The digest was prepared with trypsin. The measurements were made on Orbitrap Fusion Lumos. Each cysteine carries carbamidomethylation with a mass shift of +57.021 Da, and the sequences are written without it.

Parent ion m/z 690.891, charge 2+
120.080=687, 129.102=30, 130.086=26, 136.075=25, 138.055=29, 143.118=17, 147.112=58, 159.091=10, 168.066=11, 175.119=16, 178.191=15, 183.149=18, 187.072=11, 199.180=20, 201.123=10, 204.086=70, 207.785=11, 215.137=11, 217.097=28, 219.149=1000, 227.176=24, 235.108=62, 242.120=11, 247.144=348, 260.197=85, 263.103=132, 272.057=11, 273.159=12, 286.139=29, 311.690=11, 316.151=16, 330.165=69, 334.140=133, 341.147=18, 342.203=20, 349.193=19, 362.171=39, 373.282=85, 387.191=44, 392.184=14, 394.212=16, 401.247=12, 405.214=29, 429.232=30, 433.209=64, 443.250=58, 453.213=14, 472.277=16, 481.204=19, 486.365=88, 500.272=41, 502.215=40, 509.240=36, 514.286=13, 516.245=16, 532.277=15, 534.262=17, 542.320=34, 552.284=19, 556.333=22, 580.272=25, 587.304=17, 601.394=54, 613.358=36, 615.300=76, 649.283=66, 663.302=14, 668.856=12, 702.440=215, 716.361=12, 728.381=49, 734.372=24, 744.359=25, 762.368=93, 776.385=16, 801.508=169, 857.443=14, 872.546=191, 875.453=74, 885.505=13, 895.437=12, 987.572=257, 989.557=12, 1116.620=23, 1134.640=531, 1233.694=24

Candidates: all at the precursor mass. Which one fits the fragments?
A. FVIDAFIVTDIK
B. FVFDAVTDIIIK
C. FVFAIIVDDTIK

Answer: B
Count of matched b and y ions: 5 for A, 14 for B and 7 for C.

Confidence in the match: 0.99
Labelled peaks: y1 at 147.11, y2 at 260.20, y3 at 373.28, y4 at 486.37, y5 at 601.39, y6 at 702.44, y7 at 801.51, y8 at 872.55, y9 at 987.57, y10 at 1134.64, b2 at 247.14, b3 at 394.21, b4 at 509.24, b5 at 580.27, y1-H2O at 129.10, y1-NH3 at 130.09, y10-H2O at 1116.62, a2 at 219.15, a5 at 552.28, int. DA at 187.07, int. II-CO at 199.18, int. VT at 201.12, int. II at 227.18, int. FD-CO at 235.11, int. FD at 263.10, int. DAV at 286.14, int. VTD at 316.15, int. TDI at 330.17, int. FDA at 334.14, int. DII at 342.20, int. VFD at 362.17, int. VTDI at 429.23, int. VFDA at 433.21, int. TDII at 443.25, immonium F at 120.08